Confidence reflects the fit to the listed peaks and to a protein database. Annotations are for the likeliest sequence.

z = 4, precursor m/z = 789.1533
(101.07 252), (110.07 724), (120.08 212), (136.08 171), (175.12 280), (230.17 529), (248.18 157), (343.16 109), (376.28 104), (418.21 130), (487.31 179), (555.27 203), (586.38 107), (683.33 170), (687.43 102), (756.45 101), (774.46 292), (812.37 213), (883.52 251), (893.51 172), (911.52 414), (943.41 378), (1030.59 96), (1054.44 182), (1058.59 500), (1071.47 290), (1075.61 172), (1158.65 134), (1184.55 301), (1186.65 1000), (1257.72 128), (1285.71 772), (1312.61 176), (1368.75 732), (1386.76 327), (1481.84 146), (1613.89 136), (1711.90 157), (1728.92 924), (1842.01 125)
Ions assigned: 101.07 -> immonium Q; 110.07 -> immonium H; 120.08 -> immonium F; 175.12 -> y1; 230.17 -> whole tag; 343.16 -> internal LND; 418.21 -> y3; 487.31 -> b2; 555.27 -> y4; 586.38 -> b3; 683.33 -> y5; 687.43 -> b4; 756.45 -> b5-H2O; 774.46 -> b5; 812.37 -> y6; 883.52 -> a6; 893.51 -> b6-H2O; 911.52 -> b6; 943.41 -> y7; 1030.59 -> a7; 1054.44 -> y8-NH3; 1058.59 -> b7; 1071.47 -> y8; 1158.65 -> a8; 1184.55 -> y9; 1186.65 -> b8; 1257.72 -> a9; 1285.71 -> b9; 1312.61 -> y10; 1368.75 -> b10-H2O; 1386.76 -> b10; 1481.84 -> b11-H2O; 1613.89 -> b12; 1711.90 -> b13-NH3; 1728.92 -> b13; 1842.01 -> b14
Interpretation: K[+229.1629]EVTSHFQVTLNDIQLQMEQHNER
Certainty: 98%
Elemental formula: C132[13C]4H218N39[15N]O44S; Theoretical neutral mass: 3152.5876 Da; Mass error: -1.1 ppm; Bond coverage: 20 of 23; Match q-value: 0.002; Species: Homo sapiens; Observed mass: 3152.584 Da

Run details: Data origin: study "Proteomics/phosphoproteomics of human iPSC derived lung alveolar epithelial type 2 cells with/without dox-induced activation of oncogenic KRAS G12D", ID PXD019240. This sample is of Homo sapiens origin. Conditions of this sample: strain: iPSC line with NKX2-1 GFP and SFTPC tdTomato reporters; material: iPSC-derived alveolar epithelial type 2 cells; genotype: doxycycline-inducible KRAS G12D in AAVS1; extract: whole proteome; tmt mix: doxycycline vs vehicle. The digesting enzyme was trypsin. Data acquired on Q Exactive HF-X. Multiply charged fragments may be listed at their singly charged m/z, since the data were charge-deconvoluted.